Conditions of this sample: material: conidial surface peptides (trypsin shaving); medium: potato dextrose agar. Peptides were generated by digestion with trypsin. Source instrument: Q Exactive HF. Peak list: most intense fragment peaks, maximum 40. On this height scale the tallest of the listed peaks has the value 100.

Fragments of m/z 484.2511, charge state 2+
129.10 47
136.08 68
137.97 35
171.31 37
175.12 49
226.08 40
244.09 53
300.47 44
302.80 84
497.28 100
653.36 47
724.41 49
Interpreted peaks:
ion	m/z
y1+	175.12
y5+	497.28
y8+	724.41
b2+	244.09
b2-H2O+	226.08
Best hit: NEAGVGPPAR
Confidence in the match: 0.90
Modifications: none
Formula: C40H66N14O14
Mass error: -0.7 ppm
Cleavages seen: 3 of 9
From protein: Hydrophobic surface binding protein A (NFIA_004090, A1DK14)
Location: 115-124
Peptide ends: one end was not made by the enzyme
Stretches of unproven order: N1-E2, A3-V5, G6-A9